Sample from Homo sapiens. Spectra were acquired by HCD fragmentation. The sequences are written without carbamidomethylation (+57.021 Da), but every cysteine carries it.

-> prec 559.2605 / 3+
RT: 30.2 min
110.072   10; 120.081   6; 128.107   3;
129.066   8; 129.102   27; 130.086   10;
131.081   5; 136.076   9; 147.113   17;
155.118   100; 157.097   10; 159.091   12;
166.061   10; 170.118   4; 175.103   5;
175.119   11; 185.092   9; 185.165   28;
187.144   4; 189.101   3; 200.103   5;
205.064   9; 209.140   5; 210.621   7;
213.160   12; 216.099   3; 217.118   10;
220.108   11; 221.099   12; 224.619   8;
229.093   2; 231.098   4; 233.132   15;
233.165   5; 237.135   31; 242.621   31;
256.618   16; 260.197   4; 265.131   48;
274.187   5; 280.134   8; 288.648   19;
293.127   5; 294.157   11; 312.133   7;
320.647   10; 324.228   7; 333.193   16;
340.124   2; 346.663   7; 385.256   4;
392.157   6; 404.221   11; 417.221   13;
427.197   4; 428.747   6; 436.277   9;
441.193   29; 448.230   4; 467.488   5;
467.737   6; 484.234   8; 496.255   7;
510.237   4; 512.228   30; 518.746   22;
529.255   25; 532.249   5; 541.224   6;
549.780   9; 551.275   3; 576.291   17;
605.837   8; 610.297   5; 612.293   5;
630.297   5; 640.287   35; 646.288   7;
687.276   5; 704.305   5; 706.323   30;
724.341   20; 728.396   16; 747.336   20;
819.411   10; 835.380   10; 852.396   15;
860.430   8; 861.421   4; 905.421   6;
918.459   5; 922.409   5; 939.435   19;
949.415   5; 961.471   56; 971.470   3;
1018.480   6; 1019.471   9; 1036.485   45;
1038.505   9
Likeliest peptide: VHGM(ox)AQPSQNNYWK
Probability: 0.99
Modified residues: oxidation on M4
Formula: C73H106N22O22S
Precursor mass error: +1.4 ppm
From protein: Stromal cell-derived factor 2 (SDF2, Q99470)
Measured neutral mass: 1674.760 Da
Fragment ions: y8 at 1036.485; b6 at 640.287; b2 at 237.135; b5 at 512.228; b4 at 441.193; y1-18 at 129.102; y8^2+ at 518.746; y5 at 724.341; y7 at 939.435; b6-64 at 576.291; y1 at 147.113; b5^2+ at 256.618; y2 at 333.193; y6 at 852.396; b4^2+ at 221.099; immonium W at 159.091; b3 at 294.157; immonium H at 110.072; b6^2+ at 320.647; y1-17 at 130.086; y6-17 at 835.380; immonium Y at 136.076; a5 at 484.234; b6-17^2+ at 312.133; y3 at 496.255; y8-18 at 1018.480; internal NNY at 392.157; y4 at 610.297; internal PSQNNY at 704.305; y7-17 at 922.409; a2 at 209.140; a6 at 612.293; y8-17^2+ at 510.237; b5-64 at 448.230; internal PSQN at 427.197